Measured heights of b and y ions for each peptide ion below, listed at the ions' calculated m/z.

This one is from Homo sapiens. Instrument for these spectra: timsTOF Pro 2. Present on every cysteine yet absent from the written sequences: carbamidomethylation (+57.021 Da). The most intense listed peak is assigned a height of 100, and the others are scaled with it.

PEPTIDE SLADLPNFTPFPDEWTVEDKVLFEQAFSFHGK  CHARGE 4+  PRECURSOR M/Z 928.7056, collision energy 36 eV
#1 mz:1427.690 ab:37 y(24)²⁺
#2 mz:1377.166 ab:47 y(23)²⁺
#3 mz:1300.657 ab:11 b(12)
#4 mz:1258.123 ab:100 b(22)²⁺
#5 mz:1084.544 ab:48 y(18)²⁺
#6 mz:1050.500 ab:25 y(9)
#7 mz:959.483 ab:56 b(9)
#8 mz:940.981 ab:69 y(16)²⁺
#9 mz:858.436 ab:58 b(8)
#10 mz:793.399 ab:15 y(7)
#11 mz:722.362 ab:45 y(6)
#12 mz:597.324 ab:35 b(6)
#13 mz:500.271 ab:59 b(5)
#14 mz:387.187 ab:60 b(4)

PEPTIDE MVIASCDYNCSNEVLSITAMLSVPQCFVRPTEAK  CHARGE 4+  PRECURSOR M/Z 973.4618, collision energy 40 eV
#1 mz:1544.581 ab:36 b(13)
#2 mz:1332.673 ab:55 y(11)
#3 mz:1295.672 ab:75 y(23)²⁺
#4 mz:1174.129 ab:62 y(21)²⁺
#5 mz:1124.595 ab:77 y(20)²⁺
#6 mz:1068.053 ab:40 y(19)²⁺
#7 mz:1024.537 ab:27 y(18)²⁺
#8 mz:967.995 ab:17 y(17)²⁺
#9 mz:881.953 ab:56 y(15)²⁺
#10 mz:816.432 ab:38 y(14)²⁺
#11 mz:777.327 ab:24 b(7)
#12 mz:759.890 ab:32 y(13)²⁺
#13 mz:666.840 ab:100 y(11)²⁺
#14 mz:662.300 ab:34 b(6)
#15 mz:545.293 ab:18 y(5)
#16 mz:415.237 ab:41 b(4)
#17 mz:344.200 ab:71 b(3)

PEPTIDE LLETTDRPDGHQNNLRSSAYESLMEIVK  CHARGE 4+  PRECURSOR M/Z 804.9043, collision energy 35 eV
#1 mz:1365.151 ab:32 b(24)²⁺
#2 mz:1199.573 ab:30 b(21)²⁺
#3 mz:1098.543 ab:22 b(10)
#4 mz:1041.521 ab:39 b(9)
#5 mz:948.507 ab:13 y(8)
#6 mz:819.464 ab:41 y(7)
#7 mz:796.377 ab:70 b(14)²⁺
#8 mz:739.355 ab:23 b(13)²⁺
#9 mz:732.432 ab:32 y(6)
#10 mz:673.340 ab:60 b(6)
#11 mz:635.323 ab:100 y(11)²⁺
#12 mz:619.348 ab:6 y(5)
#13 mz:618.304 ab:33 b(11)²⁺
#14 mz:457.266 ab:53 b(4)
#15 mz:356.218 ab:40 b(3)
#16 mz:246.181 ab:34 y(2)